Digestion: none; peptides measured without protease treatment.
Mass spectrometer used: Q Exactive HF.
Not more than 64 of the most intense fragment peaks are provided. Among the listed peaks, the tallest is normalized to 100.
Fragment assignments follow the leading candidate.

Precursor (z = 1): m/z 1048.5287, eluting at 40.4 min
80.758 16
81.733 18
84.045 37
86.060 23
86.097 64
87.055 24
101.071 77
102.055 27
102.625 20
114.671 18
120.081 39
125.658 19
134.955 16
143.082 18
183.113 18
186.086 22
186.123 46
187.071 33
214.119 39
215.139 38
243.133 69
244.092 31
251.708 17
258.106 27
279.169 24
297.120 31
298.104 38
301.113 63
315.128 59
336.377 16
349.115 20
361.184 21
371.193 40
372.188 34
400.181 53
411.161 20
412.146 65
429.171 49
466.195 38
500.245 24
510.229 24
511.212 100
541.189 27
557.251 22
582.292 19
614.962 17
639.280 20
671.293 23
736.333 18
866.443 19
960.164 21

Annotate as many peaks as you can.
279.169 y2 +FL, 243.133 b2 +LE, 371.193 b3 +Q, 557.251 b5 +GE, 671.293 b6 +N, 215.139 a2, 84.045 imm(E-H2O), 86.097 imm(L/I), 87.055 imm(N), 101.071 imm(Q), 102.055 imm(E), 120.081 imm(F)

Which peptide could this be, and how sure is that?
LEQGENVFL (prob. 0.98)

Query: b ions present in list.
b2, b3, b5 and b6.

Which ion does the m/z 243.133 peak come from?
Identity of m/z 243.133: b2 - the first 2 residues (LE), charge 1+.

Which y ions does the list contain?
y2.